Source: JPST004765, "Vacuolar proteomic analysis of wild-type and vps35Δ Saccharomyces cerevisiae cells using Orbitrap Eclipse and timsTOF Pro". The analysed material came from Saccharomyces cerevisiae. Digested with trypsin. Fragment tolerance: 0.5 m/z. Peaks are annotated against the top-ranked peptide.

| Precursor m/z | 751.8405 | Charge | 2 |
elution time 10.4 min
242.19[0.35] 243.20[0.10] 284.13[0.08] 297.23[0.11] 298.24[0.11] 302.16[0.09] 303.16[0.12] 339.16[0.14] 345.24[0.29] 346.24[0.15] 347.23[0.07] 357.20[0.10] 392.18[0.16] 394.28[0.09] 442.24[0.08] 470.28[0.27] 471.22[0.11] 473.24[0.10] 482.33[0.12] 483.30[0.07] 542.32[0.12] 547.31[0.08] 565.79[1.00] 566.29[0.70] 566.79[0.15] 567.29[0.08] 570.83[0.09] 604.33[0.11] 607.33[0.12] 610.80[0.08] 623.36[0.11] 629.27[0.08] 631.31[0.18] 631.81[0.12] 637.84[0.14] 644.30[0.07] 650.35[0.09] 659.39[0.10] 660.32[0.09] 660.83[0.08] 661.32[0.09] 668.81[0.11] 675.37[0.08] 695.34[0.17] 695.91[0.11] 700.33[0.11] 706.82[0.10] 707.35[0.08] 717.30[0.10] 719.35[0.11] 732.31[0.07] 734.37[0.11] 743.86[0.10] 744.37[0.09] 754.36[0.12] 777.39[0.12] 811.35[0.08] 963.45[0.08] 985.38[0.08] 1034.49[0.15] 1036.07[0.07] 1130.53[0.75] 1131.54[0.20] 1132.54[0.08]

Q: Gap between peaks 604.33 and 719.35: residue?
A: Delta = 115.02; match: aspartate (D) (residue mass 115.03).

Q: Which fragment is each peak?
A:
- 547.31: y5
- 604.33: y6
- 719.35: y7
- 1130.53: y12
- 565.79: y12^2+
- 631.31: y13^2+
- 695.34: y15^2+
- 242.19: b3
- 470.28: b5
- 345.24: a4
- 442.24: a5
- 471.22: b5 isotope
- 1131.54: y12 isotope

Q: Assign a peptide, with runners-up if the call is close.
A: IAGMPAEGGDGEAAEK
Confidence in the match: 99%

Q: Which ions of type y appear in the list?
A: y5, y6, y7, y12, y13 and y15.

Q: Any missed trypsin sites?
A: Zero missed sites.